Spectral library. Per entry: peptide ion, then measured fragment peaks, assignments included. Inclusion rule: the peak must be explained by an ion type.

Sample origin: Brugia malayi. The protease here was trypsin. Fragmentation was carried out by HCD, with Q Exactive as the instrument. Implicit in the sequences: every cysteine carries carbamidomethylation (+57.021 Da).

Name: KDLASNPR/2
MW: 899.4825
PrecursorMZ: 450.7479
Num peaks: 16
112.09 12 immonium R-NH3
158.09 27 y1-NH3
175.12 43 y1
201.12 33 int DL-CO
202.08 10 int SN
226.12 48 b2-H2O
227.10 14 b2-NH3
229.12 16 int DL
244.13 19 b2
255.14 77 y2-NH3
272.17 31 y2
442.23 23 precursor-NH3++
473.24 34 y4
544.28 45 y5
657.37 78 y6
772.39 100 y7
Est. probability: 0.99

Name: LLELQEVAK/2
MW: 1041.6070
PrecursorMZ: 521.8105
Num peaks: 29
101.07 19 immonium Q
102.06 8 immonium E
129.10 29 y1-H2O
130.09 15 y1-NH3
143.12 9 int VA-CO
147.11 22 y1
171.11 7 int VA
199.18 100 a2
201.12 7 y2-NH3
215.14 19 int LE-CO
218.15 16 y2
225.12 12 int LE-H2O
227.17 36 b2
240.10 9 int QE-H2O
242.15 16 int LQ
243.13 13 int LE
258.11 19 int QE
317.22 10 y3
353.18 18 int ELQ-H2O
356.22 8 b3
357.18 6 int QEV
371.19 14 int ELQ
446.26 11 y4
500.23 7 int ELQE
574.32 10 y5
687.40 27 y6
798.44 7 y7-H2O
816.44 84 y7
929.53 13 y8
Est. probability: 0.99

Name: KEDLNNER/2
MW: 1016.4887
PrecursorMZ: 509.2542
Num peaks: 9
102.06 14 immonium E
112.09 14 immonium R-NH3
158.09 42 y1-NH3
175.12 100 y1
287.13 11 y2-NH3
500.74 8 precursor-NH3++
645.33 12 y5
760.36 13 y6
889.40 16 y7
Est. probability: 0.90

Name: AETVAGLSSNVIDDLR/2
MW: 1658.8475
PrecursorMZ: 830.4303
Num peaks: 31
102.06 10 immonium E
143.12 11 int VA-CO
158.09 9 y1-NH3
171.11 11 int VA
173.09 36 a2
173.13 33 int TV-CO
175.12 43 y1
183.11 10 int TV-H2O
201.09 62 b2
201.12 35 int TV
202.08 11 int SN
228.13 9 int VAG
229.12 9 int ID
271.18 9 y2-NH3
272.16 8 int TVA
284.12 67 b3-H2O
288.20 100 y2
302.13 34 b3
383.19 25 b4-H2O
401.20 9 b4
403.23 18 y3
454.23 11 b5-H2O
518.26 16 y4
624.33 12 b7-H2O
631.34 14 y5
844.45 10 y7
931.48 24 y8
1018.52 66 y9
1131.60 15 y10
1188.62 63 y11
1259.66 40 y12
Est. probability: 0.99